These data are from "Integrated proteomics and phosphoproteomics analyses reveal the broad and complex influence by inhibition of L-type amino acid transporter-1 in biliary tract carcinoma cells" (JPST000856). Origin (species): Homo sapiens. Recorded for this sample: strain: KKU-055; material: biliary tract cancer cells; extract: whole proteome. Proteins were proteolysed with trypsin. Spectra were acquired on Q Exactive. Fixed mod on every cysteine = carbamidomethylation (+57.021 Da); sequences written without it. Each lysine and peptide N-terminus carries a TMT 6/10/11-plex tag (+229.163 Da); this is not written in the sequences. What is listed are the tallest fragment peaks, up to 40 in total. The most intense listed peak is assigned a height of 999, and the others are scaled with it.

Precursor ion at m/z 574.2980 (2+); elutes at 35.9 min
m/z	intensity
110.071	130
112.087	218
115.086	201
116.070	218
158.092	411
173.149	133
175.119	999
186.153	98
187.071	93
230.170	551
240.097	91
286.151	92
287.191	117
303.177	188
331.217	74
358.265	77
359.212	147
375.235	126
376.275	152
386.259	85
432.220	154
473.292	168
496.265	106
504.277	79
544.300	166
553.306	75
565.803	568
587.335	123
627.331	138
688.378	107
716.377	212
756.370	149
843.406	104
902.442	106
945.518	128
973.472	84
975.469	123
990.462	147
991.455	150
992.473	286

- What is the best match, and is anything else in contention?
  1. GVSGGEEGAR | 0.99

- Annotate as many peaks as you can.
  immonium R-NH3 (112.087), y1-NH3+ (158.092), y1+ (175.119), whole tag (230.170), y3-NH3+ (286.151), b1+ (287.191), y3+ (303.177), a2+ (358.265), b2+ (386.259), y4+ (432.220), b3+ (473.292), b5+ (587.335), a6+ (688.378), b6+ (716.377), b8+ (902.442), b9+ (973.472)